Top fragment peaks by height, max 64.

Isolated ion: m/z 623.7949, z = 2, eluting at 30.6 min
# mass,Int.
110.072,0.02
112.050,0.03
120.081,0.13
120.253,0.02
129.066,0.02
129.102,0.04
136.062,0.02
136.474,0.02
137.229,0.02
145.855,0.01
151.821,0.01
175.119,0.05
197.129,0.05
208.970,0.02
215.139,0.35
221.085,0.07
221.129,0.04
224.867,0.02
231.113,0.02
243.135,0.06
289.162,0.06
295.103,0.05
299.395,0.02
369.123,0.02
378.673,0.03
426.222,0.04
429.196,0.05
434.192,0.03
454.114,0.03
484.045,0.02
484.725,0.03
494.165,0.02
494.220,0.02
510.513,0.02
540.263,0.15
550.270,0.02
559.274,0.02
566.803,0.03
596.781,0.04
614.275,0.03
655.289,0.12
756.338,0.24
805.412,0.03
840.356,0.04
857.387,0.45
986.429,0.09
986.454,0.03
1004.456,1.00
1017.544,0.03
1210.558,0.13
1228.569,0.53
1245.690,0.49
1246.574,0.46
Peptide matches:
1. EIFTTDNHNR (99%)
Molecular formula: C52H79N17O19 | Calculated monoisotopic mass: 1245.5738 Da | Precursor error: +1.1 ppm | Intensity explained: 62% | Bonds covered: 9 of 9 | Protein match: C3a anaphylatoxin chemotactic receptor (C3AR1, Q16581) | Location: 162-171 | Order not fixed by the main ion series: none
Fragment ions:
mz,ion
175.119,y1 +R
289.162,y2 +N
426.222,y3 +H
540.263,y4 +N
655.289,y5 +D
756.338,y6 +T
378.673,y6(2+)
857.387,y7 +T
429.196,y7(2+)
1004.456,y8 +F
559.274,y9(2+) +I
243.135,b2 +EI
840.356,y7-NH3
986.454,y8-H2O
494.220,y8-NH3(2+)
550.270,y9-H2O(2+)
215.139,a2
1246.574,p
110.072,immonium H
120.081,immonium F

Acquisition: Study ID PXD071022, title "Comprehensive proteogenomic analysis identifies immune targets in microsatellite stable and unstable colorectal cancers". Origin (species): Homo sapiens. Sample conditions: material: primary tumor tissue (colon); clinical group: colorectal adenocarcinoma; extract: HLA class I peptides (W6/32 immunoprecipitation). Was there a digestion step? No, the peptides were measured without protease treatment. The experiment used Orbitrap Ascend as its mass spectrometer.